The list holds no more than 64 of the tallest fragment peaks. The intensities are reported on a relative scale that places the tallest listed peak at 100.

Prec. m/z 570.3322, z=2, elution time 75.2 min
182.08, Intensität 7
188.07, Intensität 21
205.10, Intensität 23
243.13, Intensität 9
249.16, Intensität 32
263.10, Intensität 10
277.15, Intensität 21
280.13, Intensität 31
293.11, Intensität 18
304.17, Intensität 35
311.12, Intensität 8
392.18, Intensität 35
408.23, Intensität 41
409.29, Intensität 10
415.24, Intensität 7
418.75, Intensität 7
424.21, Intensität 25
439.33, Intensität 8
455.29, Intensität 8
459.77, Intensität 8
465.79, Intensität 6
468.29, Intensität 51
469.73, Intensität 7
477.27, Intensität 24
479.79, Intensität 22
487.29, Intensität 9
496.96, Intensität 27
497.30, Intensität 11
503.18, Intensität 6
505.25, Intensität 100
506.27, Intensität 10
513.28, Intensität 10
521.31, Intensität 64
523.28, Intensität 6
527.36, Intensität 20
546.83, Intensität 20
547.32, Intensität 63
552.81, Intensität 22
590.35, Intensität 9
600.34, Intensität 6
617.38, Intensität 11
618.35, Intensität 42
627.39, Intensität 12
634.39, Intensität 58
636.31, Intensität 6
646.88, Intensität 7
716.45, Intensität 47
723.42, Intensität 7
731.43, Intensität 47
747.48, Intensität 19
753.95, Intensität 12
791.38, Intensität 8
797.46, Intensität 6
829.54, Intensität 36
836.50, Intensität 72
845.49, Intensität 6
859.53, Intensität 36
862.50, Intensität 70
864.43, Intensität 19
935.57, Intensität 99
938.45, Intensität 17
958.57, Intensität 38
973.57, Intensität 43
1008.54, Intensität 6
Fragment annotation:
| m/z | ion |
|---|---|
| 205.10 | y1 +W |
| 304.17 | y2 +V |
| 627.39 | y5 +PLI |
| 513.28 | b4 |
| 723.42 | b6 +PL |
| 836.50 | b7 +I |
| 418.75 | b7 2+ |
| 935.57 | b8 +V |
| 468.29 | b8 2+ |
| 459.77 | b8-NH3 2+ |
Proposed sequence: RENLPLIVW
Match probability: 98%
Matched intensity: 21%
Protein match: Dolichol-phosphate mannosyltransferase subunit 1 (DPM1, O60762)
Observed mass: 1138.650 Da
Order not shown by the fragments: R1-L4, P5-L6
Probable co-eluting peptide: LYDIILKNF, charge 2, m/z 569.83; its peaks: b2 277.15, y2 280.13, b3 392.18, y3 408.23, y4 521.31, b5 618.35, y5 634.39, b6 731.43, y6 747.48, b7 859.53, y7 862.50, b8 973.57

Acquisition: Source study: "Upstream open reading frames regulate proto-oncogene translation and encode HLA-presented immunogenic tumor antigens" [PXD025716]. The sample was taken from Homo sapiens. HLA class I immunoaffinity purification with pan-HLA antibody W6/32 from CD34-enriched progenitor cells; peptides separated on 25 cm PepMap nano-LC column, 90 min gradient, Orbitrap Fusion Lumos, data-dependent top-speed CID, m/z 400–650. No protease digestion was performed before the peptides were measured. Fragmentation type: CID.